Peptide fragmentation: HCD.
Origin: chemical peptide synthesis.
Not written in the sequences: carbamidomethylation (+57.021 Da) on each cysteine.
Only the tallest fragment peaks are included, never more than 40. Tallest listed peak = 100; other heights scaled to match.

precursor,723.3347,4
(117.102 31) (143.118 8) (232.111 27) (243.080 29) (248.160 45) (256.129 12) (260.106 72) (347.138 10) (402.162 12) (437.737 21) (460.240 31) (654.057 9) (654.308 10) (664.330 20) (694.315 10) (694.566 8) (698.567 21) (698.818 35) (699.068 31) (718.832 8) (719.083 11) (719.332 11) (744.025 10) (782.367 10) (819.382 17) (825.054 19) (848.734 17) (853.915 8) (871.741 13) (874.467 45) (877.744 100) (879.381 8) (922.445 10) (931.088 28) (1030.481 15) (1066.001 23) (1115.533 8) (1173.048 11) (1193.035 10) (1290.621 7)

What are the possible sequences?
1) VCSAQDVASEHSNSKGEETPLGFPDTK, 99%

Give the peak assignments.
- a2, 232.11
- y2, 248.16
- b2, 260.11
- b3, 347.14
- internal SAQD, 402.16
- y8^2+, 437.74
- y4, 460.24
- y6, 664.33
- y26^4+, 698.57
- y26^4+ M+1, 698.82
- y26^4+ M+2, 699.07
- precursor-18^4+, 718.83
- precursor-17^4+, 719.08
- precursor-17^4+ M+1, 719.33
- y21^3+, 744.03
- y22^3+, 782.37
- y23^3+, 825.05
- y24^3+, 848.73
- y16^2+, 853.92
- y8, 874.47
- y25^3+, 877.74
- y17^2+, 922.45
- y26^3+, 931.09
- y19^2+, 1030.48
- y20^2+, 1066.00
- y21^2+, 1115.53
- y22^2+, 1173.05
- y12, 1290.62